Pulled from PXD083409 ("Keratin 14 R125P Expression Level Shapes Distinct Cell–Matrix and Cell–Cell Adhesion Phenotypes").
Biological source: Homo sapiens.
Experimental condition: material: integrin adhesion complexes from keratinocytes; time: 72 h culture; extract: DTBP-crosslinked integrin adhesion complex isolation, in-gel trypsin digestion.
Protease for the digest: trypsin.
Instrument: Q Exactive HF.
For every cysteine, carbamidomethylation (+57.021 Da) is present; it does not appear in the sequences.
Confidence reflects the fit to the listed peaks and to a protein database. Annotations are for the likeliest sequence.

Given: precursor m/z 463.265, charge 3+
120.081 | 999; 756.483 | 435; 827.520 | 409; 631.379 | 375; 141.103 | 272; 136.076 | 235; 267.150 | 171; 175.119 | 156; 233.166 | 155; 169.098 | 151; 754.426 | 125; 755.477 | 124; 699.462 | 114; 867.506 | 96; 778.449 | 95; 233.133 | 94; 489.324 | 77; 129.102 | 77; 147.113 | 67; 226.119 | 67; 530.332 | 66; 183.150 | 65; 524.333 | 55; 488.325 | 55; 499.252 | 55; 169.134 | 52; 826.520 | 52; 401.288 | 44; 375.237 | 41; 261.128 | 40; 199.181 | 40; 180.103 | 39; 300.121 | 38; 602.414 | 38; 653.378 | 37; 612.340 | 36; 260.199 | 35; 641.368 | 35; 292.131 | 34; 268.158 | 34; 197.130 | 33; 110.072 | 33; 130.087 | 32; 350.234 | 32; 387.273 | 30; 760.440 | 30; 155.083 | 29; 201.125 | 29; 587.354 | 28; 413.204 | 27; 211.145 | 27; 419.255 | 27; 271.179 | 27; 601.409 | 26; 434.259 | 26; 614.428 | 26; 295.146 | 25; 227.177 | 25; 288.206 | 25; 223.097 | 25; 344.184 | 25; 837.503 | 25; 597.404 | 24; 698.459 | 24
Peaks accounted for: 110.072: Imm-H, 120.081: Imm-F, 175.119: y1, 233.166: a2, 344.184: internal LTE, 387.273: y3, 434.259: y7^2+, 524.333: y4, 653.378: y5, 754.426: y6, 867.506: y7
Leading candidate: FIM(+15.99)ILTEHLVR - 98%
Monoisotopic mass: 1386.7693 Da
Intensity explained: 30%
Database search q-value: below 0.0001
Taxon: Homo sapiens
Residues the ladder does not order: F1-I4, L9-V10